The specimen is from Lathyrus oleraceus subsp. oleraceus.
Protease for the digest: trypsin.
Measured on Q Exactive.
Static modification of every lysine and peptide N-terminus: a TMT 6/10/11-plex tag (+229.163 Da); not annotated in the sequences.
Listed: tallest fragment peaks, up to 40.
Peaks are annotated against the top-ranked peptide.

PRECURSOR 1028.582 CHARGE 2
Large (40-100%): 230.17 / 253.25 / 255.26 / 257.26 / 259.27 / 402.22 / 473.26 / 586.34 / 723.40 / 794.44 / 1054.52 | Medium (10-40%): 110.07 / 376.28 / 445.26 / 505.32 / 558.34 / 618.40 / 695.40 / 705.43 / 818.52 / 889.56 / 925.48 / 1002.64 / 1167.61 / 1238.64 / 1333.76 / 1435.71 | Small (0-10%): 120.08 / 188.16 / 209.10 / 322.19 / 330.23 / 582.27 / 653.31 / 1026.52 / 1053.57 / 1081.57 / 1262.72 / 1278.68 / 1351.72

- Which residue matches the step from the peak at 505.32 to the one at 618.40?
  The gap equals 113.08 and corresponds to leucine or isoleucine (L/I), which has a residue mass of 113.08.

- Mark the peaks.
  586.34 [b4], 723.40 [b5], 402.22 [b2], 473.26 [b3], 230.17 [cleaved tag], 1054.52 [b8], 794.44 [b6], 376.28 [y1], 558.34 [a4], 705.43 [y4], 1167.61 [b9], 695.40 [a5], 818.52 [y5], 505.32 [y2], 445.26 [a3], 889.56 [y6], 1333.76 [y10], 618.40 [y3], 110.07 [immonium H], 1238.64 [b10], 925.48 [b7], 1002.64 [y7], 1262.72 [y9], 209.10 [internal-HA], 322.19 [internal-ALH], 1351.72 [b11], 1026.52 [a8]

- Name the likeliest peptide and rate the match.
  GDALHAMELALSLEK [99%]

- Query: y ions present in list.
  y1, y2, y3, y4, y5, y6, y7, y9 and y10.

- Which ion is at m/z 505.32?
  m/z 505.32 = y2; the last 2 residues (EK), charge 1+.

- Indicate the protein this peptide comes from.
  Ferritin (KIW84_021040, A0A9D4YB96, Pisum sativum), residues 204 to 218 (other genes whose proteins hold it: 1).